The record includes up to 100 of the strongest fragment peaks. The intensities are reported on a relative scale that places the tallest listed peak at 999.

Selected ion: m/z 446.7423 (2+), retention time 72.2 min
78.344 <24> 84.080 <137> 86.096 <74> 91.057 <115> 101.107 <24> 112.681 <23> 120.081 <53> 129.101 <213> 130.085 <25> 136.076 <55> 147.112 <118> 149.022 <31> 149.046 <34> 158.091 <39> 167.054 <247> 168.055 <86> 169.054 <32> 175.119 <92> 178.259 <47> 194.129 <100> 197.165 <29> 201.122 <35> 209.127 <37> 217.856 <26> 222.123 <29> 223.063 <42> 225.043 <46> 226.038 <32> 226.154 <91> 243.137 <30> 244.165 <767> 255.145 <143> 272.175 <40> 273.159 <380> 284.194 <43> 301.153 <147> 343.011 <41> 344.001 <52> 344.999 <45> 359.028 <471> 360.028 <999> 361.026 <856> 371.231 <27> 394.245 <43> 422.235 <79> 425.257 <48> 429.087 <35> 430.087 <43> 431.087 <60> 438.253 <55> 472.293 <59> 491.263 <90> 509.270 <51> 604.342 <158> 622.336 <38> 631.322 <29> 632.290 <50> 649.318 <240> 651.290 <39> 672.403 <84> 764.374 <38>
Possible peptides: {"KLEYDPK": 0.95}
Calculated mass: 891.4702 Da; Precursor error: -0.2 ppm; Explained intensity: 26%; Bonds covered: 5 of 6; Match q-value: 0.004; Measured neutral mass: 891.470 Da; Specificity: one end was not made by the enzyme; Stretches of unproven order: Y4-D5
What each peak is:
Imm-K-NH3: 84.080
Imm-L/I: 86.096
a1: 101.107
y1-H2O: 129.101
y1-NH3: 130.085
Imm-Y: 136.076
y1: 147.112
y2-H2O: 226.154
y2: 244.165
b3: 371.231
b5-NH3: 632.290
b5: 649.318
y5: 651.290
y6: 764.374

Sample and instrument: Conditions of this sample: organism: Saccharomyces cerevisiae. The protein sample was treated with trypsin for digestion. These are HCD spectra.